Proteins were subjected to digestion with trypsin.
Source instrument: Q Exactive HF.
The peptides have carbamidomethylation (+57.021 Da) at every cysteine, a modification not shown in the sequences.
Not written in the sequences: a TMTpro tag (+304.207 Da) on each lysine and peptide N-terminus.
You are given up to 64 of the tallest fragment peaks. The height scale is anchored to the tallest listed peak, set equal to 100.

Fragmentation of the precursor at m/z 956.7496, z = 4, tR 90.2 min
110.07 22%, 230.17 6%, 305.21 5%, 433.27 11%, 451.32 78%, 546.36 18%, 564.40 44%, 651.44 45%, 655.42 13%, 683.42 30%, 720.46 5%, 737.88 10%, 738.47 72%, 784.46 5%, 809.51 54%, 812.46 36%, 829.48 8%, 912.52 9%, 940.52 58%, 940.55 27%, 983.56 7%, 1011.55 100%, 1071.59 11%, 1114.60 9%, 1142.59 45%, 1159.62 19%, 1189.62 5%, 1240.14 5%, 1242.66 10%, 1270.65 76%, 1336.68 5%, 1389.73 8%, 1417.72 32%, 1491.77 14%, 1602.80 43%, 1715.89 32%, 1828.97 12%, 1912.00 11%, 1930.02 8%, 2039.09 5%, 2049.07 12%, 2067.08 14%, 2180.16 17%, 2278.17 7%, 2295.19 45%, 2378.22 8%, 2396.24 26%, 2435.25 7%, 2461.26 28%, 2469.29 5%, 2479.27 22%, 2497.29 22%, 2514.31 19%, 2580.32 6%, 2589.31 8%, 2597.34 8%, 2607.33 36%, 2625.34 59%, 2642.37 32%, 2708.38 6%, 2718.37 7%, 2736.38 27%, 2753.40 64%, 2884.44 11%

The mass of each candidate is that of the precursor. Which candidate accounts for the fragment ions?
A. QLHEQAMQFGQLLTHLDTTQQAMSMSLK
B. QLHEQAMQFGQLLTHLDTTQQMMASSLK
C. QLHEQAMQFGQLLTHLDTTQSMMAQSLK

B fits best.

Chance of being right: 0.99
Fragment matches:
- 110.07: H immonium
- 305.21: whole tag
- 433.27: b1
- 451.32: y1
- 546.36: b2
- 564.40: y2
- 651.44: y3
- 655.42: a3
- 683.42: b3
- 720.46: y4-H2O
- 737.88: b10²⁺
- 738.47: y4
- 784.46: a4
- 809.51: y5
- 812.46: b4
- 912.52: a5
- 940.52: b5
- 940.55: y6
- 983.56: a6
- 1011.55: b6
- 1071.59: y7
- 1114.60: a7
- 1142.59: b7
- 1189.62: b18-H2O²⁺
- 1240.14: b19-H2O²⁺
- 1242.66: a8
- 1270.65: b8
- 1389.73: a9
- 1417.72: b9
- 1602.80: b11
- 1715.89: b12
- 1828.97: b13
- 1912.00: b14-H2O
- 1930.02: b14
- 2039.09: a15
- 2049.07: b15-H2O
- 2067.08: b15
- 2180.16: b16
- 2278.17: b17-NH3
- 2295.19: b17
- 2378.22: b18-H2O
- 2396.24: b18
- 2469.29: a19
- 2479.27: b19-H2O
- 2497.29: b19
- 2597.34: a20
- 2607.33: b20-H2O
- 2625.34: b20
- 2736.38: b21-NH3
- 2753.40: b21
- 2884.44: b22